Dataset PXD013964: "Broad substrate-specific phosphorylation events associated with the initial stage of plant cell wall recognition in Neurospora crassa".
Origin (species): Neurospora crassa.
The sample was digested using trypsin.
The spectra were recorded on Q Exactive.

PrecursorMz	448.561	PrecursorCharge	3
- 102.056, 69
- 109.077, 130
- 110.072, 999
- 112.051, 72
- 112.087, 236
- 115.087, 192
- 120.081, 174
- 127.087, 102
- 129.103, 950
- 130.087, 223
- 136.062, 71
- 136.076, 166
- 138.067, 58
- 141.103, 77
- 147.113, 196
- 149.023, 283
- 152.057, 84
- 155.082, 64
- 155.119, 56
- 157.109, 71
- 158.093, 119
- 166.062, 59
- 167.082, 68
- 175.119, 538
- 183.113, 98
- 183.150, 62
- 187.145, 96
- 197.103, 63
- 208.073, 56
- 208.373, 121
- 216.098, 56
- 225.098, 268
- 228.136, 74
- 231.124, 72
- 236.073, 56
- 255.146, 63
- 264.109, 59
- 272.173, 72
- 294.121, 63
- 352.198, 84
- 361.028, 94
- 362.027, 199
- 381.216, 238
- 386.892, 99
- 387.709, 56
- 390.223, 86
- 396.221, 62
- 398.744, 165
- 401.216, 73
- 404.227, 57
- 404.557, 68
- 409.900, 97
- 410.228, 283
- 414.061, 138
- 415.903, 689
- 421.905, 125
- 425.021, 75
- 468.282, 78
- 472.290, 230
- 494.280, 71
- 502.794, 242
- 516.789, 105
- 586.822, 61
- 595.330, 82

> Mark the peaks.
y1 +R 175.119
y4 +PIS 472.290
y7²⁺ +PAR 398.744
b2 +SH 225.098
y1-H2O 157.109
y1-NH3 158.093
y4-NH3²⁺ 228.136
y7-NH3²⁺ 390.223
y8-NH3²⁺ 468.282
b3-H3PO4 294.121
b7-H3PO4²⁺ 387.709
a2 197.103
precursor-H3PO4³⁺ 415.903
imm(H) 110.072
imm(R-NH3) 112.087

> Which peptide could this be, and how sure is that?
SHS(+79.97)RPARPISR
Confidence: very likely
Lower-ranked matches: S(+79.97)HSRPARPISR (long shot)
Positional isomers that this scan does not fully resolve.

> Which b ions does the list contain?
b2.

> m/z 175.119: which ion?
The peak at m/z 175.119 belongs to y1, i.e. the last residue (R), charge 1+.

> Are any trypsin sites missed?
Zero missed sites.

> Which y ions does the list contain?
y1, y4 and y7.